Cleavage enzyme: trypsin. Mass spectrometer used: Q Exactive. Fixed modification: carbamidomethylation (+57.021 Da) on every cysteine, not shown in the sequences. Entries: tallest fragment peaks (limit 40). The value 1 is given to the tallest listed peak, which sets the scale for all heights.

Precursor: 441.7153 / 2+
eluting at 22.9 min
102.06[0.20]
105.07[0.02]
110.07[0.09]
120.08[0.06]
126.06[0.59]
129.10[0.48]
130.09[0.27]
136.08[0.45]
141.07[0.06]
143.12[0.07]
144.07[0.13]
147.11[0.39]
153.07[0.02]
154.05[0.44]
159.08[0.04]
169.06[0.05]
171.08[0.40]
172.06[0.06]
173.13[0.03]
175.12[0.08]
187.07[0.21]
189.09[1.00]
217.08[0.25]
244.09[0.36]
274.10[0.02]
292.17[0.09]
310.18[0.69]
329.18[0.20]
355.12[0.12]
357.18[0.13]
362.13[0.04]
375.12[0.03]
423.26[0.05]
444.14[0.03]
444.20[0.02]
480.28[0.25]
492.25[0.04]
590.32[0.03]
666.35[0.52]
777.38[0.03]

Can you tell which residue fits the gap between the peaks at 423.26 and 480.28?
The gap equals 57.02 and corresponds to glycine (G), which has a residue mass of 57.02.

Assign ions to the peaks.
{"189.09": "a2", "310.18": "y2", "666.35": "y6", "129.10": "y1-H2O", "136.08": "immonium Y", "147.11": "y1", "244.09": "internal-GEG", "130.09": "y1-NH3", "217.08": "b2", "480.28": "y4", "187.07": "internal-EG", "102.06": "immonium E", "357.18": "internal-GEGL", "292.17": "y2-H2O", "169.06": "internal-EG-H2O", "423.26": "y3", "159.08": "internal-EG-CO", "777.38": "y7-H2O", "274.10": "b3"}

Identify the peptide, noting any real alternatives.
SEGEGLYK - almost certain, 99%

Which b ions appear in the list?
b2 and b3.

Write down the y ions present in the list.
y1, y2, y3, y4 and y6.

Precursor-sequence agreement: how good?
The theoretical value, m/z 441.7138, yields a relative error of +3.4 ppm.

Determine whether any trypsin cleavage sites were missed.
There are none.